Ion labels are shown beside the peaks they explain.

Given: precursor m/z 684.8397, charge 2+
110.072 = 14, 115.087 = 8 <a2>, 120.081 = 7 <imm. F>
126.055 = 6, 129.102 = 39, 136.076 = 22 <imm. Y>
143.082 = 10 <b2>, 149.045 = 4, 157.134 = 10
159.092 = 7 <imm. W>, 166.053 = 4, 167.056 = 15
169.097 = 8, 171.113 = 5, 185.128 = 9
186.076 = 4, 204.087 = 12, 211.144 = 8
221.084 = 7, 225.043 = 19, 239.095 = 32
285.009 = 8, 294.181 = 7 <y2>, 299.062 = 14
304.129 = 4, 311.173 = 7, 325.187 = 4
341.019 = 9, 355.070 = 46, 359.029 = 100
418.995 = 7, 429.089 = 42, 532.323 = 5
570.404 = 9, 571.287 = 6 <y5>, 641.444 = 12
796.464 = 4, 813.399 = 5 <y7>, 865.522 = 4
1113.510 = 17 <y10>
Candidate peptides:
1. AAIGGWNQGGYKF - 0.90
Modified residues: none
Molecular formula: C64H89N17O17
Calculated mass: 1367.6622 Da
Intensity explained: 16%
Bonds covered: 5 of 12
Protein: GH18 domain-containing protein (HERILL_LOCUS2391, A0A7R8UE74)
Position in protein: 98-110
Observed mass: 1367.665 Da
Residues whose order the peaks leave open: G4-W6, N7-Q8, G9-Y11, K12-F13

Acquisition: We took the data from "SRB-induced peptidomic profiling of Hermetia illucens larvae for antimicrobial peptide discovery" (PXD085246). Species of origin: Hermetia illucens. Sample conditions: material: whole larvae; time: fifth-instar larvae, 24 h after challenge; treatment: untreated control; extract: 8 M urea lysate, ultrafiltration filtrate (peptides). Sample preparation did not include digestion with a protease. Measured on Q Exactive HF-X (HCD).